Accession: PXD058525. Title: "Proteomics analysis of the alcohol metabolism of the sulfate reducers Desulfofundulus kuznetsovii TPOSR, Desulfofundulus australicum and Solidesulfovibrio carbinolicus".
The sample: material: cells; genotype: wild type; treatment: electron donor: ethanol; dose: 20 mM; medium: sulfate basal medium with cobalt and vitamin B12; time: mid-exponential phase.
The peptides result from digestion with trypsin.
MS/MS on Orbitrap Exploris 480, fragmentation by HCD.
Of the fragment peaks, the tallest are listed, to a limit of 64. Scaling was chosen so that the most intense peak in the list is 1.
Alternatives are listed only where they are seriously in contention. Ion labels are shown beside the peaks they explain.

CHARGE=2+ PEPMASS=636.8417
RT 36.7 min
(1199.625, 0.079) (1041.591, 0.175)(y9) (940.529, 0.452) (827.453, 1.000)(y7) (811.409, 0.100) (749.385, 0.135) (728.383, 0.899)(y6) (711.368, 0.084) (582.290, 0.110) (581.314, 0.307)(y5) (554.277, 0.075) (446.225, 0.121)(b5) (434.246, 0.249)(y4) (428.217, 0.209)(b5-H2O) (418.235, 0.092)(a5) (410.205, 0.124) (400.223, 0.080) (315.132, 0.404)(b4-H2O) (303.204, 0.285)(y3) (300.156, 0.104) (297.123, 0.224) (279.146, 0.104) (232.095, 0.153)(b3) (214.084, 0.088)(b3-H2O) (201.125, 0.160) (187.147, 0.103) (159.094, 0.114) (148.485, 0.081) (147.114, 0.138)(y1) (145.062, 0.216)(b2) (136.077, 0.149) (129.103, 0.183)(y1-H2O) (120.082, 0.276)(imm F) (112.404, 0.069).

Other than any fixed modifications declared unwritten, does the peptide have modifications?
No modification to report.

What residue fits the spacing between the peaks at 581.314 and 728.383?
Between the peaks lies a gap of 147.069, matching phenylalanine (F), for which the residue mass is 147.068.

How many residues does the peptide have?
It has 12 residues.

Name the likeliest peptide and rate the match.
SGSTLVFFMGVK (near certain, 99%)

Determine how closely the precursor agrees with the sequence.
The m/z calculates to 636.8365, so the error is +8.2 ppm.